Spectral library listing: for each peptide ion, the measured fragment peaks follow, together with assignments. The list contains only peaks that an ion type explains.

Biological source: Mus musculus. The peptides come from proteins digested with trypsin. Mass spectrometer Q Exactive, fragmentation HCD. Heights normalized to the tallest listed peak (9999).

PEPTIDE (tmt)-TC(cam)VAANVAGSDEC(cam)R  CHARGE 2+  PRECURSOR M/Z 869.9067
* 112.087 [378] = R-NH3 immonium
* 158.093 [2017] = y1-NH3
* 175.119 [4584] = y1
* 230.170 [9601] = whole tag
* 303.223 [2682] = a1
* 318.123 [1877] = y2-NH3
* 331.218 [5319] = b1
* 335.150 [9999] = y2
* 446.182 [652] = y3-H2O
* 447.166 [430] = y3-NH3
* 463.254 [2292] = a2
* 464.193 [8142] = y3
* 473.237 [506] = b2-H2O
* 491.249 [8052] = b2
* 562.323 [5676] = a3
* 590.318 [4992] = b3
* 633.361 [1219] = a4
* 661.354 [6185] = b4
* 704.399 [459] = a5
* 706.245 [602] = y6-NH3
* 723.271 [1618] = y6
* 732.392 [2977] = b5
* 794.310 [2602] = y7
* 846.435 [7080] = b6
* 861.398 [1085] = precursor-NH3^2
* 893.379 [549] = y8
* 917.507 [425] = a7
* 945.503 [3241] = b7
* 1007.421 [1906] = y9
* 1016.543 [1546] = b8
* 1073.558 [472] = b9
* 1078.464 [1820] = y10
* 1149.492 [2524] = y11
* 1275.625 [845] = b11
* 1276.625 [1054] = b11 M+1
* 1408.592 [1365] = y13
* 1409.593 [1663] = y13 M+1
Conf.: 0.99

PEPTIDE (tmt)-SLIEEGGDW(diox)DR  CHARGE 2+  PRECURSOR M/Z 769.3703
* 112.087 [1227] = R-NH3 immonium
* 157.109 [417] = y1-H2O
* 158.092 [2274] = y1-NH3
* 175.119 [9999] = y1
* 230.077 [218] = int GGD
* 230.170 [7450] = whole tag
* 273.120 [704] = y2-NH3
* 289.207 [2297] = a1
* 290.146 [528] = y2
* 317.202 [6894] = b1
* 334.103 [427] = int DW(diox)
* 402.291 [2524] = a2
* 412.276 [1006] = b2-H2O
* 430.286 [6181] = b2
* 491.188 [5356] = y3-NH3
* 508.215 [4819] = y3
* 515.375 [1274] = a3
* 543.370 [3318] = b3
* 644.415 [754] = a4
* 672.413 [3581] = b4
* 680.261 [352] = y5
* 737.284 [2727] = y6
* 760.864 [384] = precursor-NH3^2
* 773.459 [599] = a5
* 801.455 [1326] = b5
* 848.318 [411] = y7-H2O
* 858.478 [676] = b6
* 866.326 [1304] = y7
* 915.496 [571] = b7
* 977.357 [587] = y8-H2O
* 995.370 [927] = y8
* 1030.523 [1382] = b8
* 1108.456 [840] = y9
* 1221.537 [560] = y10
Conf.: 0.90

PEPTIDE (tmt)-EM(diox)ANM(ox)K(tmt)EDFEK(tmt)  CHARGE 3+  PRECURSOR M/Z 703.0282
* 230.170 [6806] = whole tag
* 331.218 [1000] = a1
* 359.213 [1075] = b1
* 376.276 [2978] = y1
* 505.318 [601] = y2
* 522.243 [878] = b2
* 565.285 [583] = a3
* 593.280 [444] = b3
* 618.353 [236] = y6-H2O^2
* 627.361 [488] = y6^2
* 652.388 [3955] = y3
* 679.331 [951] = a4
* 681.694 [7216] = precursor-CH4SO^3
* 682.029 [9999] = precursor-CH4SO^3 M+1
* 707.323 [934] = b4
* 767.413 [814] = y4
* 790.359 [387] = b5-CH4SO
* 896.459 [450] = y5
Conf.: 0.90